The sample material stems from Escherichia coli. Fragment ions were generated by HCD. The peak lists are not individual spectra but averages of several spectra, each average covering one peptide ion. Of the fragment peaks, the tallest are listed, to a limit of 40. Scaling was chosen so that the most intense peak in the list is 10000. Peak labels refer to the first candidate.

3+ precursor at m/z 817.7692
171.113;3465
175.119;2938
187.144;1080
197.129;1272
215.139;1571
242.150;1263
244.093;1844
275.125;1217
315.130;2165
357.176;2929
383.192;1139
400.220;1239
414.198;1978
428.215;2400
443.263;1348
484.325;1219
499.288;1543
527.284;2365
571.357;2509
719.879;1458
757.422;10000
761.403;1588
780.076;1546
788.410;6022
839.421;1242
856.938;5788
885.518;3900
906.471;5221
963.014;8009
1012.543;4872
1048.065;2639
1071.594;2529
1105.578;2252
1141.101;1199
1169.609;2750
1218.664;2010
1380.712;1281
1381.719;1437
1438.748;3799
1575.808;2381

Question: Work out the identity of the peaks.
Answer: 171.113 b2+, 175.119 y1+, 197.129 internal PV, 242.150 b3+, 244.093 internal GAD, 275.125 internal HH, 315.130 internal GADA, 357.176 b4+, 400.220 a5+, 428.215 b5+, 443.263 y8++, 484.325 y4+, 499.288 a6+, 527.284 b6+, 571.357 y5+, 719.879 y12++, 757.422 y7+, 780.076 y21+++, 788.410 y13++, 856.938 y14++, 885.518 y8+, 906.471 y15++, 963.014 y16++, 1012.543 y17++, 1048.065 y18++, 1071.594 y9+, 1105.578 y19++, 1141.101 y20++, 1169.609 y21++, 1218.664 y10+, 1380.712 b13+, 1381.719 y11+, 1438.748 y12+, 1575.808 y13+

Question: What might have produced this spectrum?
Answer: LGADAVIVHHGYFWKGESPVIR (99%)